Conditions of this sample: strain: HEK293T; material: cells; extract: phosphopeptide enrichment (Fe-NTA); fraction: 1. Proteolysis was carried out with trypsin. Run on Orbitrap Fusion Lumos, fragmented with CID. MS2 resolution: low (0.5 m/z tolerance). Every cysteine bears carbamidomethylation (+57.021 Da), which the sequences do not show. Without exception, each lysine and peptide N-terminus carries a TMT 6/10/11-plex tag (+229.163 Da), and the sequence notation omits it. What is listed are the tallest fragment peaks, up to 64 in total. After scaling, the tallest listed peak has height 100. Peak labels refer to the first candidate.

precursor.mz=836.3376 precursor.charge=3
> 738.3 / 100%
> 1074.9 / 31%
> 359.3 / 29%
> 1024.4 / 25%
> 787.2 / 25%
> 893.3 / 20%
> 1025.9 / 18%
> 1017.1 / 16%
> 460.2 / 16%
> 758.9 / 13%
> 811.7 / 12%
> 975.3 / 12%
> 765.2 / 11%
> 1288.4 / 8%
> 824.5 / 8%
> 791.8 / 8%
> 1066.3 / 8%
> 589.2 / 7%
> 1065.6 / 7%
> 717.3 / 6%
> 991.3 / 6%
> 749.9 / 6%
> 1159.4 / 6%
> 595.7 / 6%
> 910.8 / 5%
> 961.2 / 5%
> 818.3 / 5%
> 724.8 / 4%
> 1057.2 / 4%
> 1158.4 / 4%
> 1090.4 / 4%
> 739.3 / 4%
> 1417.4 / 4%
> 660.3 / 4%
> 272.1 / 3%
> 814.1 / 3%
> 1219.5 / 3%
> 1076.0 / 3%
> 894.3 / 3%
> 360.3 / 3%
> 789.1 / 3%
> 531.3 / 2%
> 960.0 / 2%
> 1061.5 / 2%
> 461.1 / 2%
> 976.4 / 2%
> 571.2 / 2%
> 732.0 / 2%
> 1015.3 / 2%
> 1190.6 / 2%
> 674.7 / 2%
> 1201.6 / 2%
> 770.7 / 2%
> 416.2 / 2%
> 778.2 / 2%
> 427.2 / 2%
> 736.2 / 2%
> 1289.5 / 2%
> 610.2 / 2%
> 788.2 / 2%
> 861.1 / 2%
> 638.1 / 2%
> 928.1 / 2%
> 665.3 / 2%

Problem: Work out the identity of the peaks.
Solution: 460.2 (y4) | 589.2 (y5 +E) | 717.3 (y6 +Q) | 961.2 (y8 +ED) | 1090.4 (y9 +E) | 1219.5 (y10 +E) | 674.7 (y11^2+ +E) | 758.9 (y13^2+ +PA) | 991.3 (b6) | 1159.4 (b8 +PA) | 1288.4 (b9 +E) | 1417.4 (b10 +E) | 960.0 (b14^2+) | 1024.4 (b15^2+ +E) | 1074.9 (b16^2+ +T) | 893.3 (b6-98) | 1061.5 (b8-98) | 1190.6 (b9-98) | 595.7 (b9-98^2+) | 660.3 (b10-98^2+) | 724.8 (b11-98^2+) | 910.8 (b14-98^2+) | 975.3 (b15-98^2+) | 1015.3 (b15-18^2+) | 1025.9 (b16-98^2+) | 359.3 (y3 or y6^2+) | 461.1 (y4 M+1) | 894.3 (b6-98 M+1) | 1289.5 (b9 M+1)

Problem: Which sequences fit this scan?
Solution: LS(ph)EGS(ph)QPAEEEEDQETPSR [99%]

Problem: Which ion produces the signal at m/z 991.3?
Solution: For m/z 991.3, the assignment is b6: the first 6 residues (LSEGSQ), charge 1+.